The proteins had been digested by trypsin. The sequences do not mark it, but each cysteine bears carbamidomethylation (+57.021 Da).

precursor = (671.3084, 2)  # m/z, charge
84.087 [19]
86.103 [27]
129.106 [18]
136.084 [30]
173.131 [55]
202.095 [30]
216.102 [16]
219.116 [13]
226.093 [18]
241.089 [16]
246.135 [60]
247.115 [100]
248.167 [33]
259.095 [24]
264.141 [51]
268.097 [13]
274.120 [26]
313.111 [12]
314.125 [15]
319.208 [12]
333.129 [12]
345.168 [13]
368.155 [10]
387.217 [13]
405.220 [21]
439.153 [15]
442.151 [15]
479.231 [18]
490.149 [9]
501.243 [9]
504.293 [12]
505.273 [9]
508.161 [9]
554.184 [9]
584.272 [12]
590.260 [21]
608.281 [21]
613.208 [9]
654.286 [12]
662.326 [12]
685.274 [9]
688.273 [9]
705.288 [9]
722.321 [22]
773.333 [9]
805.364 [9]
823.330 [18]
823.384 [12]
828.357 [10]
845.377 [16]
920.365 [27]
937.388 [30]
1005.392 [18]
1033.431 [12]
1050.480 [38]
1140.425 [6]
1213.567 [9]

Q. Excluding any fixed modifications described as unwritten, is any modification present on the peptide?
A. Nope.

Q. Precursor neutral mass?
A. Taking the proton mass 1.00728 off the m/z and then multiplying by 2 gives 1340.602 Da.

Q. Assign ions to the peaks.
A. 248.17 = y2 | 264.14 = a2 | 274.12 = b2-H2O | 405.22 = b3 | 479.23 = y4 | 501.24 = b4-H2O | 590.26 = y5-H2O | 608.28 = y5 | 705.29 = y6-NH3 | 722.32 = y6 | 805.36 = y7-H2O | 823.38 = y7 | 845.38 = b7-H2O | 920.37 = y8-NH3 | 937.39 = y8 | 1005.39 = b8-H2O | 1050.48 = y9 | 1213.57 = y10

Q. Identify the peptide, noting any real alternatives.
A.
1. QYLNTNECATK 99%

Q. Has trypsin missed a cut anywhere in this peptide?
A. Missed cleavages: none.

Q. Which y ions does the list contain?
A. y2, y4, y5, y6, y7, y8, y9 and y10.

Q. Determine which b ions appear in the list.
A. b3.

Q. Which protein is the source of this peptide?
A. Ligand-gated channel (fecA_1, A0A377RNX1, Helicobacter pylori), residues 450 to 460; number of other genes with the same peptide: 29.